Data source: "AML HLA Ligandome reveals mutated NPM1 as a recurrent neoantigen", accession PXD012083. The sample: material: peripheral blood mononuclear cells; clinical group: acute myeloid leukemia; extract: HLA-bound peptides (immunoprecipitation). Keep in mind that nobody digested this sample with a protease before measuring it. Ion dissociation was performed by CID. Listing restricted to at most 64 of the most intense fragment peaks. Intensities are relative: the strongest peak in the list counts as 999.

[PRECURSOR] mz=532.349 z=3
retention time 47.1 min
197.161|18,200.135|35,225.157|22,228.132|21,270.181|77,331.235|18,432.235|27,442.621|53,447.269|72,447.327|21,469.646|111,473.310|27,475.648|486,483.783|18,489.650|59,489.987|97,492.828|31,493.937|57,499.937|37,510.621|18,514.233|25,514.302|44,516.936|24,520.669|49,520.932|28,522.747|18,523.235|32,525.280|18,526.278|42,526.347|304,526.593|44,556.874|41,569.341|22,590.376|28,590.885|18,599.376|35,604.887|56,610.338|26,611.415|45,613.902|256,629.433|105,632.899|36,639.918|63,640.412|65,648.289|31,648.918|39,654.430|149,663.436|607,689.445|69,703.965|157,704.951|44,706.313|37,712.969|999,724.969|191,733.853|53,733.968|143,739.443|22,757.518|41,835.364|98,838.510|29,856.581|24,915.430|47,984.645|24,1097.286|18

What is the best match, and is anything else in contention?
GIVVNKQVKGKILAK (0.99)

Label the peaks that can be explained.
228.132 = internal-QV; 270.181 = b(3); 331.235 = y(3); 442.621 = y(12)+++; 475.648 = y(13)+++; 492.828 = y(9)++; 526.347 = precursor-H2O+++; 556.874 = y(10)++; 613.902 = y(11)++; 629.433 = y(6); 632.899 = b(12)++; 663.436 = y(12)++; 689.445 = b(13)++; 712.969 = y(13)++; 724.969 = b(14)++; 739.443 = b(7); 757.518 = y(7); 838.510 = b(8); 856.581 = y(8); 984.645 = y(9)